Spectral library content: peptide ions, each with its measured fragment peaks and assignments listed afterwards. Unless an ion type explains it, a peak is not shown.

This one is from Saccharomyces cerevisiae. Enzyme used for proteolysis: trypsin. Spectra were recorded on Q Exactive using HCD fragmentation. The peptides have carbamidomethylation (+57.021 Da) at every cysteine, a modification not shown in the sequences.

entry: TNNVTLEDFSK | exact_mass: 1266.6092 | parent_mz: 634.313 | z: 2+
# M/Z,I(rel),Ion
120.081,0.023,immonium F
129.103,0.038,y(1)-H2O
130.087,0.021,y(1)-NH3
147.113,0.056,y(1)
186.124,0.108,internal NV-CO
188.103,0.051,a(2)
198.087,0.037,b(2)-H2O
199.072,0.074,b(2)-NH3
214.119,0.056,internal NV
216.098,0.687,b(2)
216.133,0.026,y(2)-H2O
229.094,0.065,internal NN
234.146,0.121,y(2)
302.147,0.029,a(3)
312.131,0.041,b(3)-H2O
313.114,0.107,b(3)-NH3
328.161,0.020,internal NNV
330.141,0.354,b(3)
381.214,0.123,y(3)
401.214,0.093,a(4)
411.199,0.028,b(4)-H2O
412.182,0.050,b(4)-NH3
429.210,0.106,b(4)
459.208,0.041,internal TLED
496.244,0.130,y(4)
513.232,0.031,b(5)-NH3
530.259,0.016,b(5)
607.272,0.029,y(5)-H2O
625.283,0.188,y(5)
625.801,0.040,precursor-NH3(2+)
738.368,0.269,y(6)
821.399,0.040,y(7)-H2O
839.415,1.000,y(7)
938.484,0.225,y(8)
1035.494,0.054,y(9)-NH3
1052.526,0.327,y(9)
Estimated probability: 0.99

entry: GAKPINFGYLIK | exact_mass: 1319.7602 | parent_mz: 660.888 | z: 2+
# M/Z,I(rel),Ion
101.072,0.018,a(2)
120.081,0.030,immonium F
129.103,1.000,y(1)-H2O
130.087,0.049,y(1)-NH3
136.076,0.082,immonium Y
147.113,0.093,y(1)
183.150,0.029,internal PI-CO
200.140,0.043,internal AK
211.144,0.014,internal PI
239.150,0.026,b(3)-H2O
249.160,0.043,internal YL-CO
257.161,0.027,b(3)
260.197,0.047,y(2)
277.156,0.015,internal YL
325.188,0.030,internal PIN
354.214,0.013,b(4)
373.282,0.019,y(3)
532.811,0.049,y(9)(2+)
593.369,0.028,y(5)
596.859,0.070,y(10)(2+)
692.342,0.032,internal PINFGY
740.435,0.034,y(6)
785.429,0.015,b(8)
854.479,0.066,y(7)
948.500,0.027,b(9)
967.565,0.030,y(8)
1061.578,0.038,b(10)
1064.615,0.541,y(9)
1174.654,0.017,b(11)
Estimated probability: 0.99

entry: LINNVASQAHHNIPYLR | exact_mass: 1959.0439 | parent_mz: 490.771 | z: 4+
# M/Z,I(rel),Ion
136.076,0.652,immonium Y
175.119,0.440,y(1)
199.181,0.735,a(2)
227.175,0.206,b(2)
274.663,0.132,y(4)(2+)
288.203,0.108,y(2)
328.162,0.131,internal NNV
451.267,0.251,y(3)
548.320,1.000,y(4)
554.331,0.109,b(5)
668.350,0.464,y(11)(2+)
703.869,0.497,y(12)(2+)
753.403,0.231,y(13)(2+)
775.448,0.174,y(6)
912.506,0.217,y(7)
Estimated probability: 0.99

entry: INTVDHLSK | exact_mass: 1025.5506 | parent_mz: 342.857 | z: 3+
# M/Z,I(rel),Ion
72.082,0.121,immonium V
74.061,0.043,y(1)(2+)
84.082,0.138,immonium K-NH3
86.097,1.000,immonium L/I
87.056,0.063,immonium N
88.040,0.108,immonium D
110.072,0.028,immonium H
129.103,0.157,y(1)-H2O
130.087,0.067,y(1)-NH3
147.113,0.124,y(1)
173.129,0.123,internal TV-CO
183.113,0.058,internal TV-H2O
188.104,0.067,internal NT-CO
198.087,0.021,internal NT-H2O
200.140,0.027,a(2)
201.124,0.034,internal TV
211.108,0.022,b(2)-NH3
216.098,0.049,internal NT
228.135,0.027,b(2)
234.145,0.068,y(2)
251.150,0.025,internal HL
253.095,0.029,internal DH
347.229,0.042,y(3)
349.695,0.021,y(6)(2+)
352.163,0.020,internal VDH
366.177,0.039,internal DHL
391.215,0.023,y(7)-H2O(2+)
400.220,0.068,y(7)(2+)
448.236,0.045,y(8)-H2O(2+)
448.728,0.100,y(8)-NH3(2+)
453.210,0.026,internal TVDH
457.240,0.036,y(8)(2+)
484.289,0.059,y(4)
599.316,0.144,y(5)
698.384,0.086,y(6)
Estimated probability: 0.99

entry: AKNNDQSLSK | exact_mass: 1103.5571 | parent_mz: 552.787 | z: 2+
# M/Z,I(rel),Ion
84.081,0.118,immonium K-NH3
101.108,0.081,immonium K
129.103,1.000,y(1)-H2O
130.087,0.085,y(1)-NH3
147.113,0.145,y(1)
200.139,0.302,b(2)
234.145,0.183,y(2)
517.268,0.149,y(9)(2+)
544.271,0.105,precursor-NH3(2+)
562.321,0.148,y(5)
791.388,0.119,y(7)
905.427,0.287,y(8)
Estimated probability: 0.99